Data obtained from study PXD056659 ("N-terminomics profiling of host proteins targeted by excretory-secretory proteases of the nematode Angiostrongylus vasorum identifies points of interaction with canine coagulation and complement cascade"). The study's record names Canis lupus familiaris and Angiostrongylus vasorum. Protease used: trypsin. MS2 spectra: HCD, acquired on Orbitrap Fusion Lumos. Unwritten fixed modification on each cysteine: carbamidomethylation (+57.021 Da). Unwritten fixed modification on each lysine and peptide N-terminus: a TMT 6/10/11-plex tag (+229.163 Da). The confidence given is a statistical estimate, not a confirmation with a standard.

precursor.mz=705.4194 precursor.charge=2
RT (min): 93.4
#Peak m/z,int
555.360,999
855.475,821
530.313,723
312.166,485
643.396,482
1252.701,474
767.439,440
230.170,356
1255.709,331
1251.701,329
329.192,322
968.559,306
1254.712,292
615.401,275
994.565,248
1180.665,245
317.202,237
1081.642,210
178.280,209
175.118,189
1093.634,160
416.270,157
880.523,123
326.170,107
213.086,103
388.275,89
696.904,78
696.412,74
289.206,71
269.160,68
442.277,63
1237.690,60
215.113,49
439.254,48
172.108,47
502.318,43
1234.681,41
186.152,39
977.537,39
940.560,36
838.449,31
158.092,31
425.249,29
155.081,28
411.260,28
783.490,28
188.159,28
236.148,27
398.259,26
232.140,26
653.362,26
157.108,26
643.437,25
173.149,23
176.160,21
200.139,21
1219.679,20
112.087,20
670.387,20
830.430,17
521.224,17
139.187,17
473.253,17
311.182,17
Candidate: SVNIPDLLPGR (near certain)
Chemical formula: C60[13C]4H109N16[15N]O18; Calculated mass: 1408.8241 Da; Bonds covered: 10 of 10; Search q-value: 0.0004; From protein: Fibronectin (FN1, Q28275); Residues: 738-748; Measured neutral mass: 1408.824 Da; Order not shown by the fragments: none
Labelled peaks:
175.118 → y1
232.140 → y2
329.192 → y3
442.277 → y4
555.360 → y5
670.387 → y6
767.439 → y7
880.523 → y8
994.565 → y9
1093.634 → y10
317.202 → b1
416.270 → b2
530.313 → b3
643.396 → b4
855.475 → b6
968.559 → b7
1081.642 → b8
157.108 → y1-H2O
158.092 → y1-NH3
215.113 → y2-NH3
311.182 → y3-H2O
312.166 → y3-NH3
425.249 → y4-NH3
653.362 → y6-NH3
977.537 → y9-NH3
398.259 → b2-H2O
838.449 → b6-NH3
289.206 → a1
388.275 → a2
502.318 → a3
615.401 → a4
940.560 → a7
696.412 → precursor-H2O²⁺
696.904 → precursor-NH3²⁺
155.081 → internal PG
213.086 → internal PD
326.170 → internal IPD
439.254 → internal IPDL
112.087 → Imm-R-NH3
230.170 → whole tag